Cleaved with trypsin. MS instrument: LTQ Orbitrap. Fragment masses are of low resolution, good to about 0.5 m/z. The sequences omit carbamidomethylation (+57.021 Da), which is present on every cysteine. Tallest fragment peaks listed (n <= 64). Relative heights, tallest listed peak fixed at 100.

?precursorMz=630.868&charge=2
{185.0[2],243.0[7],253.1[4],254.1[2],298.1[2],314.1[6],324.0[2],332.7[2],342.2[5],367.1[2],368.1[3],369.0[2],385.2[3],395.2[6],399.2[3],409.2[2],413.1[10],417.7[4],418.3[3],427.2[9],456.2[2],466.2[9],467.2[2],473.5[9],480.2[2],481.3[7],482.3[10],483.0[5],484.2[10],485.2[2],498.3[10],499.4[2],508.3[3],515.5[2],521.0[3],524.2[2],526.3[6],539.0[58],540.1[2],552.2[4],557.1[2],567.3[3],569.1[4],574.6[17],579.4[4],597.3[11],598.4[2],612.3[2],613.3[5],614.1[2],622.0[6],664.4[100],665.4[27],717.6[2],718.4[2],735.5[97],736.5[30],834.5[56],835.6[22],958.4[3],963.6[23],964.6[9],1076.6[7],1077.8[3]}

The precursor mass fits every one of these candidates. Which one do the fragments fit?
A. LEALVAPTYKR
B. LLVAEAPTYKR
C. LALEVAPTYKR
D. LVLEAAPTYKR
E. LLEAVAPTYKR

C - LALEVAPTYKR. Series b and y, matched ions: 15 for A, 10 for B, 19 for C, 10 for D and 13 for E.

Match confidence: very high, 99%
Peak annotations: 664.4: y5, 735.5: y6, 539.0: y9++, 834.5: y7, 736.5: y6 isotope, 665.4: y5 isotope, 963.6: y8, 835.6: y7 isotope, 574.6: y10++, 597.3: b6, 482.3: y8++, 498.3: a5, 964.6: y8 isotope, 427.2: b4, 466.2: y3, 473.5: y8-H2O++, 1076.6: y9, 526.3: b5, 622.0: precursor-H2O++, 579.4: b6-H2O, 417.7: y7++, 1077.8: y9 isotope, 567.3: y4, 508.3: b5-H2O, 332.7: y5++, 598.4: b6 isotope, 298.1: b3, 185.0: b2, 467.2: y3 isotope, 409.2: b4-H2O